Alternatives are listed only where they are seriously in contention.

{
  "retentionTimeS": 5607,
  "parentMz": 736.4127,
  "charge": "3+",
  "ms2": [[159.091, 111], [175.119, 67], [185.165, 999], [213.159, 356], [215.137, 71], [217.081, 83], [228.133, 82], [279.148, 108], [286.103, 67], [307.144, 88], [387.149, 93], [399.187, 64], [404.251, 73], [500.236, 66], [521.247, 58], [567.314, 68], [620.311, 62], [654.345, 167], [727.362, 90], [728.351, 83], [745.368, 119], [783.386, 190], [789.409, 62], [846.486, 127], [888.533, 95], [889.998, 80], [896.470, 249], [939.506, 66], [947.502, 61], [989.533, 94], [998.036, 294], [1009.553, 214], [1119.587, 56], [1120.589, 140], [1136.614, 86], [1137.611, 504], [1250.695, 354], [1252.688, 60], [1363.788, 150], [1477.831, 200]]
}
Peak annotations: y3 +KEK at 404.251, y4 +Y at 567.314, y5 +S at 654.345, y6 +E at 783.386, y7 +L at 896.470, y8 +L at 1009.553, y9 +Q at 1137.611, y10 +I at 1250.695, y11 +L at 1363.788, y12 +N at 1477.831, y14++ +TL at 846.486, y15++ +S at 889.998, y16++ +D at 947.502, y17++ +T at 998.036, b2 +VI at 213.159, y9-NH3 at 1120.589, b9-H2O at 939.506, a2 at 185.165, int. IT at 215.137, int. TD at 217.081, int. LN at 228.133
Sequence: VITDSTLNLIQLLESYKEK, 99%
Modifications: none
Molecular formula: C99H167N23O33
Matched intensity: 75%
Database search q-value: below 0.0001
Protein match: Tripartite motif-containing protein 16 (Trim16, Q99PP9)

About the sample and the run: Organism of origin: Mus musculus. Sample details: strain: C57BL/6; material: jejunum enterocytes. The sample was digested using trypsin. Acquired with HCD fragmentation.